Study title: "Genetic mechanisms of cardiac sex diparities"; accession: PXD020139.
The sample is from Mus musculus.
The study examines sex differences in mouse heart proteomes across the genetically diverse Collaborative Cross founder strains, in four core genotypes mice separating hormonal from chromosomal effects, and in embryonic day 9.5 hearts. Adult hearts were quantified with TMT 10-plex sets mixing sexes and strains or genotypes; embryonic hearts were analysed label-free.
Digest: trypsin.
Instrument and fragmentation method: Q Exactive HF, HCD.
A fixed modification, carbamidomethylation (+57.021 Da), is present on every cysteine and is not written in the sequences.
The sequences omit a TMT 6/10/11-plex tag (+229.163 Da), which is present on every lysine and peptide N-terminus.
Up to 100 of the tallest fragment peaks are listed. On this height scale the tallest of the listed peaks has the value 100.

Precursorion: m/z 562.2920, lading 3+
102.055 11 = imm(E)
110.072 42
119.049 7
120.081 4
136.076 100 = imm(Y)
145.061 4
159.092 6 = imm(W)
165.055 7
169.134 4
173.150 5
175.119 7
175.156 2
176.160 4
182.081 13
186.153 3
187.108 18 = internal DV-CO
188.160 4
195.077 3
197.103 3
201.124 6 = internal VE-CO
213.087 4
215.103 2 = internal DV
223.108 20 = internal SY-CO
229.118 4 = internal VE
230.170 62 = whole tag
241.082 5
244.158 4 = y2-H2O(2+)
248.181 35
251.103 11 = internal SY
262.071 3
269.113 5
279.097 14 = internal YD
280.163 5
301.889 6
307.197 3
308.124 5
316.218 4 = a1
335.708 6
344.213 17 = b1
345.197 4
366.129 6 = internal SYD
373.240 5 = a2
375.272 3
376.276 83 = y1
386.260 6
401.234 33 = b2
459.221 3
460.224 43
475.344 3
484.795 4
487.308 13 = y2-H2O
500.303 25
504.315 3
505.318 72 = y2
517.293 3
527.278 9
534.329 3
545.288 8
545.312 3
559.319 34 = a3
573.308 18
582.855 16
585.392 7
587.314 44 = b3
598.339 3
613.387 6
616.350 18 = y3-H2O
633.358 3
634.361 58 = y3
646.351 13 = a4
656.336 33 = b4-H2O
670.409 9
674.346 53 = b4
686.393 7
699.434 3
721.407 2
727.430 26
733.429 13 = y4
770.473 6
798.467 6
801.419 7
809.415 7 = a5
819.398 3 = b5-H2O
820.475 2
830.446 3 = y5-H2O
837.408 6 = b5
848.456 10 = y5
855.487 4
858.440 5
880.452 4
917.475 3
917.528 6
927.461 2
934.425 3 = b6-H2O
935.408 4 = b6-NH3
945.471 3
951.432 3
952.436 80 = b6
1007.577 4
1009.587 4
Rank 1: NGWSYDVEEK, very high, 99%
Modified residues: only the fixed ones
Chemical formula: C70[13C]8H115N15[15N]2O24
Calculated monoisotopic mass: 1683.8510 Da
Error: +1.9 ppm
Backbone bonds with an ion: 9 of 9
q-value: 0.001
Protein: NADH dehydrogenase [ubiquinone] iron-sulfur protein 4, mitochondrial (Ndufs4, Q9CXZ1)
Protein positions: 141-150
Organism: Mus musculus
Observed mass: 1683.854 Da
Residues the ladder does not order: none